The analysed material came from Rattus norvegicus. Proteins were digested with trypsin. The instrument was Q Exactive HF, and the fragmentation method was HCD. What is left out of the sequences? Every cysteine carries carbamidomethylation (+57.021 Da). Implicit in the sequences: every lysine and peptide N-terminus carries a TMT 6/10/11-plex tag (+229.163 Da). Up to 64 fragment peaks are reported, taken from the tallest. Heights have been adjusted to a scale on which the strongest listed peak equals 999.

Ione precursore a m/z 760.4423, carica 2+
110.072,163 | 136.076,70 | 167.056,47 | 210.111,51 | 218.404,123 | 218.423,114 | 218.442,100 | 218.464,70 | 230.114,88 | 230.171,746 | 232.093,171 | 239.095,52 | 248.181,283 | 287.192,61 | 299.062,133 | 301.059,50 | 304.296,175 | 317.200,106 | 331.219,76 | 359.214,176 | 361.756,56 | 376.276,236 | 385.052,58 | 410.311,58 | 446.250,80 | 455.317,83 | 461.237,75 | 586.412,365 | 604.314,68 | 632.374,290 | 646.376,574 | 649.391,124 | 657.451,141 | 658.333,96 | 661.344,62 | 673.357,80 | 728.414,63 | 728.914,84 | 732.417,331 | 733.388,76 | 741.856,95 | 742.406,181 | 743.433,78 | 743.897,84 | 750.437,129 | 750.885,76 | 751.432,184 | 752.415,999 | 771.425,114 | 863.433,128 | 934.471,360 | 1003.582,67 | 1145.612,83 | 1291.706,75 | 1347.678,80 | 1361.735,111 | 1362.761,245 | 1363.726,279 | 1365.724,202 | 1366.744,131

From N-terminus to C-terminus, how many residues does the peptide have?
Residues: 11.

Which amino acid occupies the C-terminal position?
The residue is lysine (K).

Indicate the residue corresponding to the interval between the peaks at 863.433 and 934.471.
The difference is 71.038, which corresponds to alanine (A), residue mass 71.037.

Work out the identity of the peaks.
- 376.28: y1
- 586.41: y3
- 657.45: y4
- 317.20: b1
- 446.25: b2
- 604.31: b4
- 863.43: b7
- 934.47: b8
- 751.43: parent-H2O²⁺
- 230.17: whole tag

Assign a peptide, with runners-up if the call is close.
SEASTSAAPLK
Est. probability: 0.99

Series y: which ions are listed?
y1, y3 and y4.

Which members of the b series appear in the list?
b1, b2, b4, b7 and b8.